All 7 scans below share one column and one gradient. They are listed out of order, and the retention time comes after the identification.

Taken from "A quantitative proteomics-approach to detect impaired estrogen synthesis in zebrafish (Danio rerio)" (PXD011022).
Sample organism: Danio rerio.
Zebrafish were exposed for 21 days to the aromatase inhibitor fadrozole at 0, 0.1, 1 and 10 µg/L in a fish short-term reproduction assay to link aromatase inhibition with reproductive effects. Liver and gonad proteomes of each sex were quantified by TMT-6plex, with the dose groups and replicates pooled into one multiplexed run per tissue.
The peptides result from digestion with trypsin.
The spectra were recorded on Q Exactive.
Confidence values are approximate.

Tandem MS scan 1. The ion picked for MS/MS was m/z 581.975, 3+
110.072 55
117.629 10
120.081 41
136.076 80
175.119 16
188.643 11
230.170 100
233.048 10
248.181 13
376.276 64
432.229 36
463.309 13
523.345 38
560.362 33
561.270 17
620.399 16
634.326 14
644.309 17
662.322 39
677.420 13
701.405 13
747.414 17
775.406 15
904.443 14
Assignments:
  120.081 imm F
  136.076 imm Y
  188.643 y1++
  230.170 intact tag
  376.276 y1
  432.229 b2
  523.345 y2
  561.270 b3
  620.399 y3
  634.326 a4
  644.309 b4-H2O
  662.322 b4
  677.420 y4
  747.414 a5
  775.406 b5
  904.443 b6
Best hit: [TMT6plex]-SDETIEYGPFK[TMT6plex], 99%
Recorded at 42.1 min

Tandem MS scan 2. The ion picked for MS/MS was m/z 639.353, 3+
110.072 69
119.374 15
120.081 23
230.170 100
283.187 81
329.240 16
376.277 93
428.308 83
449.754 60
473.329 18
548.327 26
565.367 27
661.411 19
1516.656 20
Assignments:
  110.072 imm H
  120.081 imm F
  230.170 intact tag
  283.187 b3++
  329.240 b1
  376.277 y1
  428.308 b2
  449.754 b6++
  548.327 y3
  565.367 b3
  661.411 y4
Best hit: [TMT6plex]-VVHAFDIEDLGDK[TMT6plex], 99%
Recorded at 61.6 min

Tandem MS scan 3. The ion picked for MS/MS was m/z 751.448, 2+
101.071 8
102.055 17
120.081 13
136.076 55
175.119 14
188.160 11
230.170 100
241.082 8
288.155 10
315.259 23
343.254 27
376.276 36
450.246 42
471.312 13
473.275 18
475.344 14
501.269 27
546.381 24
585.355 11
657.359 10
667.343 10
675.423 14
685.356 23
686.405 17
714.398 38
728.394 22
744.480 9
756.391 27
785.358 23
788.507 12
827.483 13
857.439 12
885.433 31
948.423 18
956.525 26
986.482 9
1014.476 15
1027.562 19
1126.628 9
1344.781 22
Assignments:
  101.071 imm Q
  102.055 imm E
  230.170 intact tag
  315.259 a1
  343.254 b1
  376.276 y1
  471.312 b2
  475.344 y2
  546.381 y3
  585.355 b3
  675.423 y4
  686.405 a4
  714.398 b4
  788.507 y5
  827.483 b5
  956.525 b6
  1027.562 b7
  1126.628 b8
Best hit: [TMT6plex]-LQNEIEAVK[TMT6plex], 99%
Recorded at 35.9 min

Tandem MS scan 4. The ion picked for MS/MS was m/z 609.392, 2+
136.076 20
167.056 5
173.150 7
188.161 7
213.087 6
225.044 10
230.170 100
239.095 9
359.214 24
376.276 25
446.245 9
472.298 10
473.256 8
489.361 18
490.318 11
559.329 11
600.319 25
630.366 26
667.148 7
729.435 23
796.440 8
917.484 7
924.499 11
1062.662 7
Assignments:
  230.170 intact tag
  359.214 b1
  376.276 y1
  472.298 b2
  489.361 y2
  559.329 b3
  630.366 b4
  729.435 b5
Best hit: [TMT6plex]-ELSAVIK[TMT6plex], 99%
Recorded at 32.2 min

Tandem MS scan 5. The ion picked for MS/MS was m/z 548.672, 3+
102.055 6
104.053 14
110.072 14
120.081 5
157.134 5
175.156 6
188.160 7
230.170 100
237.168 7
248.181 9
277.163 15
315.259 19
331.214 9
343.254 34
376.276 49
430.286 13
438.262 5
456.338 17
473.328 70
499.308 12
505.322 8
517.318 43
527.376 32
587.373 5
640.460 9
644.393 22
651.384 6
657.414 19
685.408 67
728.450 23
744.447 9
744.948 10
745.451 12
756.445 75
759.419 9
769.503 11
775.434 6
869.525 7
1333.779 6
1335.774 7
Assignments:
  102.055 imm E
  230.170 intact tag
  315.259 a1
  331.214 y3++
  343.254 b1
  376.276 y1
  438.262 y5++
  456.338 b2
  505.322 y2
  527.376 b3
  640.460 b4
  644.393 y3-NH3
  651.384 y9++
  759.419 y4-NH3
  769.503 b5
Best hit: [TMT6plex]-ILAIEVDREK[TMT6plex], 99%
Recorded at 38.4 min

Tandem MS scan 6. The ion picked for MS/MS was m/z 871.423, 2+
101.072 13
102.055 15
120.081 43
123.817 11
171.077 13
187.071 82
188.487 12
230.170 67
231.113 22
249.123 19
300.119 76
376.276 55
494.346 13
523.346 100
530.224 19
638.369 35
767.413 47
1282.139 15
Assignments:
  101.072 imm Q
  102.055 imm E
  120.081 imm F
  171.077 b2
  187.071 int. GE
  230.170 intact tag
  231.113 int. FT-H2O
  249.123 int. FT
  300.119 b3
  376.276 y1
  523.346 y2
  530.224 b5-H2O
  638.369 y3
  767.413 y4
Best hit: [Acetyl]-AGEFTADQIEDFK[TMT6plex], 99%
Recorded at 68.8 min

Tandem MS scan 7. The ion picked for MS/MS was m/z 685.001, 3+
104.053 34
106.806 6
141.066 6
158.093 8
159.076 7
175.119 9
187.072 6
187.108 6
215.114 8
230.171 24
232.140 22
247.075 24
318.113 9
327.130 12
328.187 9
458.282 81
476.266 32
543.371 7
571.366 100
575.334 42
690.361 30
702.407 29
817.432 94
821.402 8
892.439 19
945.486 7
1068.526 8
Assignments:
  104.053 imm M
  141.066 int. GT-H2O
  158.093 y1-NH3
  159.076 int. GT
  175.119 y1
  187.072 int. DA
  215.114 y2-NH3
  230.171 intact tag
  232.140 y2
  247.075 int. MD
  318.113 int. MDA
  328.187 int. DVL
  458.282 b2
  476.266 y4
  543.371 a3
  571.366 b3
  575.334 y5
  690.361 y6
  702.407 b4
  817.432 b5
  821.402 y7
  892.439 y8
  945.486 b7
Best hit: [TMT6plex]-LDLMDAGTDAMDVLMGR, 99%
Recorded at 121.8 min